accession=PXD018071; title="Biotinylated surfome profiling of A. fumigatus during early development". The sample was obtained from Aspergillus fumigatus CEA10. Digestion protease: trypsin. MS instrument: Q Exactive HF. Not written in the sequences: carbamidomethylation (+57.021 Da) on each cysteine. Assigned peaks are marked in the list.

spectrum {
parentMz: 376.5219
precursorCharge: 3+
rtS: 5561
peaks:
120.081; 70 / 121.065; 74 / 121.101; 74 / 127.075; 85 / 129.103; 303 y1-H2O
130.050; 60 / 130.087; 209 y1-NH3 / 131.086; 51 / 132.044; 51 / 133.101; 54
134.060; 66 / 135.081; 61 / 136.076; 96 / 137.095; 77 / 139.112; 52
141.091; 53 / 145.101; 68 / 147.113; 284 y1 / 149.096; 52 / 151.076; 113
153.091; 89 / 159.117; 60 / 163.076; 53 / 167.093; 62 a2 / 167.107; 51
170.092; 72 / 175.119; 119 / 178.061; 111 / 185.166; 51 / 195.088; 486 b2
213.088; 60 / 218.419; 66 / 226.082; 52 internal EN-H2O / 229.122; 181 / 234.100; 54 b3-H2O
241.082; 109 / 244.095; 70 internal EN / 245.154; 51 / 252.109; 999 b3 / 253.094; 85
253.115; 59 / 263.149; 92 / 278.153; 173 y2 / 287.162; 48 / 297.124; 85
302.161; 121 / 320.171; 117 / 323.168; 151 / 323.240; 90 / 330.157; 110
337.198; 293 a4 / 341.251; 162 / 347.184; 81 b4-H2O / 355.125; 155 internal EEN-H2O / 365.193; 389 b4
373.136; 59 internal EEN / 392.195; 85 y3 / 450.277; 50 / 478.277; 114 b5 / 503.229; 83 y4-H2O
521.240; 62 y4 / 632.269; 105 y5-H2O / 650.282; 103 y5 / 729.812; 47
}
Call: GHGLIEENMK
Reliability: 0.99
Chemical formula: C47H78N14O16S
Monoisotopic mass: 1126.5441 Da
Matched intensity: 55%
Bond coverage: 8 of 9